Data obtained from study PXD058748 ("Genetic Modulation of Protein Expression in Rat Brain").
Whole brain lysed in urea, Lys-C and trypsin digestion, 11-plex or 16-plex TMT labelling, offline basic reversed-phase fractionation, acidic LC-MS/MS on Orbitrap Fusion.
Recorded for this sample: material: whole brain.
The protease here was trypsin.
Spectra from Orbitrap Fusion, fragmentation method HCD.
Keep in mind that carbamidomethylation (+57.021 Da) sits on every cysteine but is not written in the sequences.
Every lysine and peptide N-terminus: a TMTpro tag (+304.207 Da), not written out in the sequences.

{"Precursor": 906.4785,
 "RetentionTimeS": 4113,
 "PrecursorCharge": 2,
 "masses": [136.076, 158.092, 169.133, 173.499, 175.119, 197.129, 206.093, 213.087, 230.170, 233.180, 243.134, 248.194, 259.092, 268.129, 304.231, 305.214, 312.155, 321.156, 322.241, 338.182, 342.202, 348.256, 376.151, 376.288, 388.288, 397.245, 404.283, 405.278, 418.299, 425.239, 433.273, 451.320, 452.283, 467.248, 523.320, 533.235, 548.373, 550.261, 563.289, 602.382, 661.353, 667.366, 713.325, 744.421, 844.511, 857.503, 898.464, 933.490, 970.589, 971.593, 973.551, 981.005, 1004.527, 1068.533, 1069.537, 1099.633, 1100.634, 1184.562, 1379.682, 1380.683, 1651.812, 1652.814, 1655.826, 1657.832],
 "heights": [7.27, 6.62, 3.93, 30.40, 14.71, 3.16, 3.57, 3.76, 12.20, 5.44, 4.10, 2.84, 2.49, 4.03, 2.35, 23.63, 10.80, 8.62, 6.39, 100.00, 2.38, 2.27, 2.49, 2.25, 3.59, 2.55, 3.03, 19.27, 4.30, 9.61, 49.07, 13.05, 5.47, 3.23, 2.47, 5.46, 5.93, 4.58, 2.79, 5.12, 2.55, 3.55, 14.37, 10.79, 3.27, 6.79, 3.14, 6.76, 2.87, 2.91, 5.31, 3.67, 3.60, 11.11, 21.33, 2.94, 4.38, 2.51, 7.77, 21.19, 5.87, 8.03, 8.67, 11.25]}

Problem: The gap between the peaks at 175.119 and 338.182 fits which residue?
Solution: Gap: 163.063 | Match: tyrosine (Y) | Residue mass: 163.063

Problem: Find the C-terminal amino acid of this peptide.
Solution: Residue: arginine (R).

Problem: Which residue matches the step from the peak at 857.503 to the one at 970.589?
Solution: The step is 113.086; leucine or isoleucine (L/I) has residue mass 113.084 and matches it.

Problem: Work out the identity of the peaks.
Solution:
136.076 imm Y
158.092 y(1)-NH3
169.133 int PV-CO
175.119 y(1)
197.129 int PV
213.087 int PD
243.134 int LE
305.214 cleaved tag
312.155 int PVD
321.156 y(2)-NH3
338.182 y(2)
342.202 int DLL
376.151 int YPD
405.278 a(1)
425.239 int PVDL
433.273 b(1)
533.235 y(4)-NH3
550.261 y(4)
667.366 int PVDLLE
713.325 y(5)
744.421 b(4)
857.503 b(5)
970.589 b(6)
971.593 b(6) isotope
1068.533 y(8)
1099.633 b(7)
1379.682 y(11)

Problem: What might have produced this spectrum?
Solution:
* QPVDLLEYPDYR [almost certain]

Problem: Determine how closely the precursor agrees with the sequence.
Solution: The m/z calculates to 906.4786, so the error is -0.1 ppm.

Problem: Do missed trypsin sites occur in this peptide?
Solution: Missed sites: 0.

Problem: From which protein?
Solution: Pleckstrin homology domain interacting protein (Phip, F1M3B3), residues 1351 to 1362; number of other genes with the same peptide: 1.